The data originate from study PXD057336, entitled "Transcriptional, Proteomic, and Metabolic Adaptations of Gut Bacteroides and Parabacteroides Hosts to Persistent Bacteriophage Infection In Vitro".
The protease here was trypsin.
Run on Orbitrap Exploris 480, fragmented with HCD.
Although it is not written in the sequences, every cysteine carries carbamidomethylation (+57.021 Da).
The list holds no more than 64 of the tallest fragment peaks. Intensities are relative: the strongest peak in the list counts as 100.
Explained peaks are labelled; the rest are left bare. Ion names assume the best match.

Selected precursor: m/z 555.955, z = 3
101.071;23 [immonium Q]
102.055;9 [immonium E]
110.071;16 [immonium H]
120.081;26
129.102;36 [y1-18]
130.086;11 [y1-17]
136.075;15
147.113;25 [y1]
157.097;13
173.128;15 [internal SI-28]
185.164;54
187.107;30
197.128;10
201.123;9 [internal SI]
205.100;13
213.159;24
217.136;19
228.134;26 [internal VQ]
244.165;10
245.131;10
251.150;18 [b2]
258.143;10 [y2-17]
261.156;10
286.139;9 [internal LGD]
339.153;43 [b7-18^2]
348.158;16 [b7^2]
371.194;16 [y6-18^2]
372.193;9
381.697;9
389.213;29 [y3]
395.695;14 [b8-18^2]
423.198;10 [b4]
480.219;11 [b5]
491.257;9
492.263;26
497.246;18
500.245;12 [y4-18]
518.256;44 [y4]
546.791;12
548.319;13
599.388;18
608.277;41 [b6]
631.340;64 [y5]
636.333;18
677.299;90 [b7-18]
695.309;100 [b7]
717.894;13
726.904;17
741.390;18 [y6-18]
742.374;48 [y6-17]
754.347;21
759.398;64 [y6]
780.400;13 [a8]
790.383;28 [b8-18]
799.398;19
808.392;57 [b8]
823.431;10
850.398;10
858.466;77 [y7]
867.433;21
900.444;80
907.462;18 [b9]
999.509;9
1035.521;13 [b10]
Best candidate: HLGDGQSIVQIENQK (99%)
Molecular formula: C70H116N22O25
Intensity explained: 65%
Bond coverage: 11 of 14
Precursor neutral mass: 1664.843 Da
Order taken from the database: H1-L2, G3-D4, N13-Q14
Likely also present: LVTYATYGPK, 2+, precursor 556.80. Ions: 213.16 b2 | 244.17 y2 | 636.33 y6 | 799.40 y7 | 900.44 y8 | 999.51 y9